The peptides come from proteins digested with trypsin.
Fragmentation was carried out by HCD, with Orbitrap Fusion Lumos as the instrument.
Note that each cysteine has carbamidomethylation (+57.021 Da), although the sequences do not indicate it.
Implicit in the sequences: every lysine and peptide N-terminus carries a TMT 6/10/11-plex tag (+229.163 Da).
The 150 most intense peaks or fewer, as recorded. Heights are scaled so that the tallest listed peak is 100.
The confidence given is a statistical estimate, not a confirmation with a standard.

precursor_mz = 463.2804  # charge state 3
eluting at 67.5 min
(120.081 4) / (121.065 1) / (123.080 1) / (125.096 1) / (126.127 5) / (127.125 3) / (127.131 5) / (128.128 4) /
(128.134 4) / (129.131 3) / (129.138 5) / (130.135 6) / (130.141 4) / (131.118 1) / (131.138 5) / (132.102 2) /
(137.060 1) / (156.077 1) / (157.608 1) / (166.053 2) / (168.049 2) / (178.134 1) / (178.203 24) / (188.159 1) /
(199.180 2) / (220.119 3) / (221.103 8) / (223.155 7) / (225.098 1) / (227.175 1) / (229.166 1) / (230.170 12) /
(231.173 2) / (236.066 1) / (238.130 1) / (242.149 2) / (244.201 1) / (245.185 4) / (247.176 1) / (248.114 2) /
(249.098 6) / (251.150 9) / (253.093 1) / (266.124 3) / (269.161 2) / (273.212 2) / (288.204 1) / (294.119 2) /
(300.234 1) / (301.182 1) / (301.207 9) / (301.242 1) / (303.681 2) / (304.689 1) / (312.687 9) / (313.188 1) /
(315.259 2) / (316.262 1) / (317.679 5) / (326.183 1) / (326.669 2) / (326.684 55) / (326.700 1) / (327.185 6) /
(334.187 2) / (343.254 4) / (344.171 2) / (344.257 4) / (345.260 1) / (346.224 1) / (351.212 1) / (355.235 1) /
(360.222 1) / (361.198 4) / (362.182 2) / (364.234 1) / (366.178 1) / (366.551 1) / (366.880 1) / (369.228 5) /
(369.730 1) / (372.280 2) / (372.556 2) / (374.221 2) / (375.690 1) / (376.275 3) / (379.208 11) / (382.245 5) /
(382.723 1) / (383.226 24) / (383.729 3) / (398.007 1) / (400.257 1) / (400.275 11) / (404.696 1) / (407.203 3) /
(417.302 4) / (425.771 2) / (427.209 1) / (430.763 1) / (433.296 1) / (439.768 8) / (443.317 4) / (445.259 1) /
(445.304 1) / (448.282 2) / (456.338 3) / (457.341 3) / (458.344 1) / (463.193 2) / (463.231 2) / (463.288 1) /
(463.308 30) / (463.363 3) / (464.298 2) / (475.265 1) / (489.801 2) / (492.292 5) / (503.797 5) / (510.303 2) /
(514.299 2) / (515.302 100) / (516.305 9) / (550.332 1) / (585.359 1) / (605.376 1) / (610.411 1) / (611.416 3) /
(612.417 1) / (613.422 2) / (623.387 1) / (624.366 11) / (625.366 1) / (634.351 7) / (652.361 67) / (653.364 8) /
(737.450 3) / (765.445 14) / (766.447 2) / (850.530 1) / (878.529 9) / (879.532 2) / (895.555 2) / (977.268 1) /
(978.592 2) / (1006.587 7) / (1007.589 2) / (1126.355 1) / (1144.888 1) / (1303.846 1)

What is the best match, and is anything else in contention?
#1 AVDHILQHLL (confidence 99%)

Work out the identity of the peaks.
515.302,b3
652.361,b4
326.684,b4(2+)
383.226,b5(2+)
765.445,b5
230.170,whole tag
379.208,internal-LQH
400.275,b2
624.366,a4
251.150,internal-HI
516.305,b3+i
301.207,b1
878.529,b6
439.768,b6(2+)
653.364,b4+i
634.351,b4-H2O
223.155,internal-HI-CO
1006.587,b7
130.135,tag reporter
327.185,b4(2+)+i
126.127,tag reporter
382.245,y3
503.797,b7(2+)
492.292,y4-H2O
127.131,tag reporter
131.138,tag reporter
129.138,tag reporter
317.679,b4-H2O(2+)
130.141,tag reporter
245.185,y2
128.128,tag reporter
128.134,tag reporter
737.450,a5
266.124,internal-QH
127.125,tag reporter
129.131,tag reporter
383.729,b5(2+)+i
374.221,b5-H2O(2+)
1007.589,b7+i
273.212,a1
372.280,a2
303.681,y5-NH3(2+)
879.532,b6+i
231.173,whole tag+i
510.303,y4
132.102,y1
978.592,a7
766.447,b5+i
242.149,internal-LQ
227.175,y2-H2O
360.222,y6-NH3(2+)
238.130,internal-QH-CO
225.098,internal-DH-CO
364.234,y3-H2O
850.530,a6
623.387,y5
430.763,b6-H2O(2+)
625.366,a4+i
355.235,internal-ILQ
366.178,internal-DHI
253.093,internal-DH

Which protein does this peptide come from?
Haloacid dehalogenase-like hydrolase domain-containing protein 2 (Hdhd2, Q3UGR5), residues 250 to 259.